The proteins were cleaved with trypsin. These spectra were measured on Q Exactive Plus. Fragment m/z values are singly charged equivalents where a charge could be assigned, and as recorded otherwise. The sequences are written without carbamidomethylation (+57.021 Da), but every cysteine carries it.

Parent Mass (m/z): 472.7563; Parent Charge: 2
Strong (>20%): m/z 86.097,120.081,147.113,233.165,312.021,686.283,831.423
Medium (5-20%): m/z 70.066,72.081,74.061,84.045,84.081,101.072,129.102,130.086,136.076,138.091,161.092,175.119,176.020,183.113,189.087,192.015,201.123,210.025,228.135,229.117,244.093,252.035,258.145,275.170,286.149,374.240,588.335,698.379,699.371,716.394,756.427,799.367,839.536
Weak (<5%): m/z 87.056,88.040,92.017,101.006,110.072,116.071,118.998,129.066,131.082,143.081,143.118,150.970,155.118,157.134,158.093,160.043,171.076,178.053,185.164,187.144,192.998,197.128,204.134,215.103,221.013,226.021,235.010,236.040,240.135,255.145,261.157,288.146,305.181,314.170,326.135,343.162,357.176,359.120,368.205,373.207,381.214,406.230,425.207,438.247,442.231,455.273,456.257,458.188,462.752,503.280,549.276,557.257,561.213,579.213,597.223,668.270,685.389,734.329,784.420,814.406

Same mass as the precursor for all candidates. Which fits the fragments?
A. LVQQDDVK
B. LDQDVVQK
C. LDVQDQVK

Select B (LDQDVVQK). A count of matched b and y ions gives 2 for A, 8 for B and 5 for C.

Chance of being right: 0.99
Labelled peaks: [(86.097, "imm L/I"), (831.423, "y7"), (147.113, "y1"), (129.102, "y1-H2O"), (84.081, "imm K-NH3"), (130.086, "y1-NH3"), (716.394, "y6"), (201.123, "a2"), (72.081, "imm V"), (101.072, "imm Q"), (374.240, "y3"), (699.371, "y6-NH3"), (229.117, "b2"), (588.335, "y5"), (698.379, "y6-H2O"), (275.170, "y2"), (258.145, "y2-NH3"), (84.045, "imm Q-NH3"), (359.120, "internal-DQD"), (88.040, "imm D"), (458.188, "internal-DQDV"), (343.162, "internal-QDV"), (314.170, "internal-DVV"), (442.231, "internal-QDVV"), (357.176, "b3")]